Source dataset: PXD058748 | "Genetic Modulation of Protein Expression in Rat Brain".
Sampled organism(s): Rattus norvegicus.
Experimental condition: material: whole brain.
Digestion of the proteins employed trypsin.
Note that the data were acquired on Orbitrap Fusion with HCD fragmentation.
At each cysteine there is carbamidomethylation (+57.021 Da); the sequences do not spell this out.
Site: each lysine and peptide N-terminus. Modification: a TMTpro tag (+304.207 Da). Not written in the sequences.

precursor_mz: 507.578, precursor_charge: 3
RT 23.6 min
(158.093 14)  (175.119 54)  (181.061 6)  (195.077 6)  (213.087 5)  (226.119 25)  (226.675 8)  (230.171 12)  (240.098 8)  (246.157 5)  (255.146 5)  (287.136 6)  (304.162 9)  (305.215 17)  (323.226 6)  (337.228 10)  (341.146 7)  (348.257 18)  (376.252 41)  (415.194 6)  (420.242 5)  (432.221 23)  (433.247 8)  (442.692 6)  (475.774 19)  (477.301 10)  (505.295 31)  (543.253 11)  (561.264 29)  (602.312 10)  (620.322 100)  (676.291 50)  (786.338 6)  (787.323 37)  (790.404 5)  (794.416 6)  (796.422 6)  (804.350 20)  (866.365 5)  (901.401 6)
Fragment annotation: {"y1-17": 158.093, "y1": 175.119, "internal DP": 213.087, "internal PQ": 226.119, "y2-17": 287.136, "y2": 304.162, "cleaved tag": 305.215, "internal DPQ": 341.146, "a1": 348.257, "b1": 376.252, "y3-17": 415.194, "y3": 432.221, "y7-17(2+)": 442.692, "a2": 477.301, "b2": 505.295, "y4-18": 543.253, "y4": 561.264, "b3-18": 602.312, "b3": 620.322, "y5": 676.291, "y6-18": 786.338, "y6-17": 787.323, "y6": 804.350, "y7": 901.401}
Potential peptides:
  AEDPQDEQER [99%]
Formula: C55[13C]7H98N16[15N]2O26
Calculated mass: 1519.7075 Da
Bonds covered: 9 of 9
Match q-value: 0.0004
Observed mass: 1519.712 Da
Order not fixed by the main ion series: none